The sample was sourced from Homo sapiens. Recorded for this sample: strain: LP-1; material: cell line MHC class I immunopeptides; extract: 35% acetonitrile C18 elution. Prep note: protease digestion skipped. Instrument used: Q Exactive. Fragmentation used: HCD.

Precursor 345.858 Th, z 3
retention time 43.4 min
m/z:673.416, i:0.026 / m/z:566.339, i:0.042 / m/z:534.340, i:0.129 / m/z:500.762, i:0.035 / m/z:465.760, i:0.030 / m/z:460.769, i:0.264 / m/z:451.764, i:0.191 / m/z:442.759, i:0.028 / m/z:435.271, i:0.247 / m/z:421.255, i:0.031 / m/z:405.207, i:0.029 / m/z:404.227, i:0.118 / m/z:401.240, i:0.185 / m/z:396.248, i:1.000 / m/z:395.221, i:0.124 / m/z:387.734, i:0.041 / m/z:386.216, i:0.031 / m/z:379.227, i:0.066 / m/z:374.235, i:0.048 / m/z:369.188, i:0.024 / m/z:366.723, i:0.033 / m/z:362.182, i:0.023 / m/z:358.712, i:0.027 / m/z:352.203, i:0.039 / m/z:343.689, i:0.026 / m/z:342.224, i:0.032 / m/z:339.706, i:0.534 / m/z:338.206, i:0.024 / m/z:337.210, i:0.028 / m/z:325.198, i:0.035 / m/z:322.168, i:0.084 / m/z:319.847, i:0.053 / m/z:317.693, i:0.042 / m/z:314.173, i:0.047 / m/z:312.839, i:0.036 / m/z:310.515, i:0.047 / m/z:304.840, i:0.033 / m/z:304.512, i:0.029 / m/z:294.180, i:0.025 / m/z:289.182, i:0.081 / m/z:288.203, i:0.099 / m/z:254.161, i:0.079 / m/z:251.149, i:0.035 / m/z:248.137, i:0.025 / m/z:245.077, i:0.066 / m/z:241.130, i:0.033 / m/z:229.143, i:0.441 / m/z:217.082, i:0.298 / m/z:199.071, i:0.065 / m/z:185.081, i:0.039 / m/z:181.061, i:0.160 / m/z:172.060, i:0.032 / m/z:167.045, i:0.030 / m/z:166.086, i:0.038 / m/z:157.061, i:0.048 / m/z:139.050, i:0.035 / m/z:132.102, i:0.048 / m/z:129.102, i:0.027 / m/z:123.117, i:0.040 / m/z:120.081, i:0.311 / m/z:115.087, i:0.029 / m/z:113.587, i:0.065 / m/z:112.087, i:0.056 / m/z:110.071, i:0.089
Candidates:
1) DETRVFRL: high, 99%
PTMs: none; Chemical formula: C45H74N14O14; Theoretical neutral mass: 1034.5509 Da; Share of listed intensity explained: 46%; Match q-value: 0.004; Organism: Homo sapiens; Neutral mass: 1034.552 Da; Residues whose order the peaks leave open: T3-R4
Assigned peaks:
| m/z | ion |
|---|---|
| 112.087 | R-NH3 immonium |
| 120.081 | F immonium |
| 132.102 | y1 |
| 217.082 | a2 |
| 245.077 | b2 |
| 288.203 | y2 |
| 337.210 | y5-NH3^2 |
| 387.734 | y6-NH3^2 |
| 396.248 | y6^2 |
| 435.271 | y3 |
| 451.764 | y7-H2O^2 |
| 460.769 | y7^2 |
| 534.340 | y4 |
| 673.416 | y5-NH3 |